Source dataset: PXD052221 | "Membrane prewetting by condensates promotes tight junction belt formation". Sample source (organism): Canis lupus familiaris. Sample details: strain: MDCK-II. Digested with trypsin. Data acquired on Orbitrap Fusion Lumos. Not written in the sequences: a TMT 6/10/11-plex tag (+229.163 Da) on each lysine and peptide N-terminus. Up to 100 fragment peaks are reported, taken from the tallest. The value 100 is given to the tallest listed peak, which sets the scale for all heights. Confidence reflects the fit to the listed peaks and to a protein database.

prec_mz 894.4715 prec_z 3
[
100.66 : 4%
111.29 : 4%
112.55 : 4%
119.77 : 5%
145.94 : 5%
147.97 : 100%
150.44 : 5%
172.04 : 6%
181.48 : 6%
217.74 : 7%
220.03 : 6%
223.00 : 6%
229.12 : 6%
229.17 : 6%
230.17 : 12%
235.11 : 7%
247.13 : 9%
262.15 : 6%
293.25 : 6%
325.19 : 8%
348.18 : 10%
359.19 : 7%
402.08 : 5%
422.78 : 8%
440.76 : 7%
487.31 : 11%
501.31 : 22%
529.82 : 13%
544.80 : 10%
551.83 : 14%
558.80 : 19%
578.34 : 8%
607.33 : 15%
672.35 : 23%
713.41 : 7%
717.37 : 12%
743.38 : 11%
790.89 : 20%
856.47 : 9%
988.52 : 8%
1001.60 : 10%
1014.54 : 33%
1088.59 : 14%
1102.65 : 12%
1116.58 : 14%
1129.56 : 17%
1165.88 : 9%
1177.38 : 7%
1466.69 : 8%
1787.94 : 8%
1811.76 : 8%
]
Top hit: SKPTETPPEQNGTLAPQANSR
Conf.: 0.90
Modified residues: only the fixed ones | Chemical formula: C108[13C]8H191N31[15N]2O39 | Monoisotopic mass: 2680.4186 Da | Error: -9.7 ppm | Matched intensity: 27% | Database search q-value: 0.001 | Neutral mass: 2680.393 Da | Stretches of unproven order: S1-E5, P7-E9, Q10-N11, G12-T13, P16-N19, S20-R21
Ion assignments: 262.15 = y2; 672.35 = y6; 743.38 = y7; 856.47 = y8; 1014.54 = y10; 1001.60 = b5; 501.31 = b5++; 1102.65 = b6; 551.83 = b6++; 713.41 = b9++; 230.17 = cleaved tag